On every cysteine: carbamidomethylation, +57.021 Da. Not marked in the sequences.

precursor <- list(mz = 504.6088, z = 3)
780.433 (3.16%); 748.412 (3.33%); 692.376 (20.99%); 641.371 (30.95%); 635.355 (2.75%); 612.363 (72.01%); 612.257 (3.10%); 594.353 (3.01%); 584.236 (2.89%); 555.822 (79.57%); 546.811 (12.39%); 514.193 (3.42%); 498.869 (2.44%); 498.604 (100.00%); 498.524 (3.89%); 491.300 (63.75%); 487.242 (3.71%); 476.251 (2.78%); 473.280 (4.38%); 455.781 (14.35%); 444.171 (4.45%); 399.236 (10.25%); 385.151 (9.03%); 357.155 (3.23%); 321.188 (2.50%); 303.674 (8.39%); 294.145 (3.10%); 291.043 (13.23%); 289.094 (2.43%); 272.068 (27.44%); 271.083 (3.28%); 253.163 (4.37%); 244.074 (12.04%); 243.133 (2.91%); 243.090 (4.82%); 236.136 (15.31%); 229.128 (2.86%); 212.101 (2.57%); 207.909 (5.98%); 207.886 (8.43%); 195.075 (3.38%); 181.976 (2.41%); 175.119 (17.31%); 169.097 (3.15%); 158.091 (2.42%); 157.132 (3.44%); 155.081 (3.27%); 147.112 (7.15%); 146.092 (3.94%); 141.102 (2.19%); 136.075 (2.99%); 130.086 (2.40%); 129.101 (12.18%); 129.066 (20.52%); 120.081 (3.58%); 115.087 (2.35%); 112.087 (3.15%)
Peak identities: 175.119 [y1 +R], 473.280 [y5], 641.371 [y7 +PA], 321.188 [y7^2], 399.236 [y8^2 +R], 455.781 [y9^2 +I], 491.300 [y10^2 +A], 555.822 [y11^2 +E], 612.363 [y12^2 +L], 692.376 [y13^2 +C], 289.094 [b2 +QC], 158.091 [y1-NH3], 229.128 [y2-NH3], 780.433 [y8-NH3], 546.811 [y11-H2O^2], 271.083 [b2-H2O], 272.068 [b2-NH3], 385.151 [b3-NH3], 514.193 [b4-NH3], 498.604 [parent-H2O^3], 129.066 [AG internal], 141.102 [PA-CO internal], 169.097 [PA internal], 243.133 [LE internal], 112.087 [immonium R-NH3]
Best candidate: QCLEAIRPAGGLAR (confidence 0.99)
Theoretical neutral mass: 1510.8038 Da
Precursor mass error: +0.5 ppm
Bond coverage: 9 of 13
Measured neutral mass: 1510.805 Da
Order not shown by the fragments: P8-A9, G10-A13

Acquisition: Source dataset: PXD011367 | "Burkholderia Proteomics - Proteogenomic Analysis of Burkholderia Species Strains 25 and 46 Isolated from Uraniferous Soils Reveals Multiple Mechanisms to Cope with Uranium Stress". Sample species: Burkholderia sp. H5.7(2011). Conditions of this sample: strain: SRS-46; genome: SAMN08567954; material: cells; treatment: untreated (no uranium); dose: 0 µM uranium; time: 1 day; medium: 4 M medium with 0.04% yeast extract. Enzymatic digestion was performed using trypsin. Instrument = Q Exactive.